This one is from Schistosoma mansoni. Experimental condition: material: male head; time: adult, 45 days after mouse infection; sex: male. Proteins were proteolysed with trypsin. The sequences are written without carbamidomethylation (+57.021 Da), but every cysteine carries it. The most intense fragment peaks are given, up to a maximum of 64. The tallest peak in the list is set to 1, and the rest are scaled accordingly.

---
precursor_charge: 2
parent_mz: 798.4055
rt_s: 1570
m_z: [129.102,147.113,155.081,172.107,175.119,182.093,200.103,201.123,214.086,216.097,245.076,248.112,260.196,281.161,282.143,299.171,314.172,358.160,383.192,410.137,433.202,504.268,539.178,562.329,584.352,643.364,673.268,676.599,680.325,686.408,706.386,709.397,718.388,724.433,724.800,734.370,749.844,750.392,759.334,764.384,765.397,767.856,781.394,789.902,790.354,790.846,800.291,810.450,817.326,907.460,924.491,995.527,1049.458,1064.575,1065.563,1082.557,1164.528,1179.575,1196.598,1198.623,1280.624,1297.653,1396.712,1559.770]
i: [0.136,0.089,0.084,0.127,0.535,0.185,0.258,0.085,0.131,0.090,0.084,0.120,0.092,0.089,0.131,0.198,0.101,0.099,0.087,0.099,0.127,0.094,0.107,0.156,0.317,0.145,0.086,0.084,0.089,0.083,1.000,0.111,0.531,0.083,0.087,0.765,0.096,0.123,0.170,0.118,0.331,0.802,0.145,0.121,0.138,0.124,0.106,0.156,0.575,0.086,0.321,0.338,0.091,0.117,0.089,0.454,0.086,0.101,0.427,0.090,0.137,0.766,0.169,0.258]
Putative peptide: QAVTNSANTFSATKR
Certainty: 0.90
Elemental formula: C66H110N22O24
Monoisotopic mass: 1594.8063 Da
Backbone bonds with an ion: 10 of 14
From protein: Putative heat shock protein 70 (Hsp70) (A0A3Q0KK62)
Taxon: Schistosoma mansoni
Neutral mass: 1594.796 Da
Order not shown by the fragments: Q1-A2, S11-K14
Peak labels:
ion	m/z
y12	1297.653
y1	175.119
y10	1082.557
y11	1196.598
y9	995.527
y8	924.491
b2	200.103
b3	299.171
b2-H2O	182.093
y13	1396.712
y7	810.450
y5	562.329
y12-NH3	1280.624
b3-NH3	282.143
a2	172.107
precursor-NH3²⁺	789.902
y6	709.397
y11-NH3	1179.575
internal TN	216.097
b3-H2O	281.161
b4-NH3	383.192
y8-NH3	907.460
internal VT	201.123